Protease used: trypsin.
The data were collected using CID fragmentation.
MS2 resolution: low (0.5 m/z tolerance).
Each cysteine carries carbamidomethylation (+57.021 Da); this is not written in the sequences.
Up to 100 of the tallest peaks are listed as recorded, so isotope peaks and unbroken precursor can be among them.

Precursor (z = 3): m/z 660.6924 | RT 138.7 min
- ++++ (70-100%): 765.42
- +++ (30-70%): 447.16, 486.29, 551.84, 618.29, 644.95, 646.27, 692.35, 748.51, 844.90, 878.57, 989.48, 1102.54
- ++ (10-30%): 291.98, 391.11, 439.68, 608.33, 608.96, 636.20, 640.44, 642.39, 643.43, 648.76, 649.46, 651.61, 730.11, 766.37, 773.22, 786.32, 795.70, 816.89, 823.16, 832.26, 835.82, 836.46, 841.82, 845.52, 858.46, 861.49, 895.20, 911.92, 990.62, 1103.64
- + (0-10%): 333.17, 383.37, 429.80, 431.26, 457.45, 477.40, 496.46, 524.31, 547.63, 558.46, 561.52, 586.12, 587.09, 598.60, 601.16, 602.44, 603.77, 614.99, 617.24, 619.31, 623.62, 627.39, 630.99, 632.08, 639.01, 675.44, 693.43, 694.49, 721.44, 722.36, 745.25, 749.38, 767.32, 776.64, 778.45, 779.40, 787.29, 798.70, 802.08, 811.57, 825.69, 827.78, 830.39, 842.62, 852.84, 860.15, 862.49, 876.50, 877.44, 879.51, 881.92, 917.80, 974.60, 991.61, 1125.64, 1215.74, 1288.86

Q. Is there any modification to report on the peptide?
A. Yes. Reportable: carbamylation on K13.

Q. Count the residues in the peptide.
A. Its length is 17 residues.

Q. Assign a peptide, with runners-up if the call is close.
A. YQVMGIPSLLIFK(carb)NGEK
Confidence: 90%
Close rivals: nothing close

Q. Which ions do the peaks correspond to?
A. {"765.42": "y6", "692.35": "b6", "878.57": "y7", "844.90": "y15 2+", "989.48": "b9", "1102.54": "b10", "551.84": "b10 2+", "644.95": "y11 2+", "447.16": "y4", "618.29": "y5", "486.29": "b9-H2O 2+", "795.70": "y14 2+", "291.98": "b2", "608.33": "b11 2+", "730.11": "y13 2+", "391.11": "b3", "439.68": "y7 2+", "1103.64": "b10 13C", "990.62": "b9 13C", "766.37": "y6 13C", "1215.74": "b11", "876.50": "b8", "496.46": "y8 2+", "879.51": "y7 13C", "852.84": "b15 2+", "619.31": "y5 13C", "693.43": "b6 13C", "333.17": "y3"}

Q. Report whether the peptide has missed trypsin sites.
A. None present.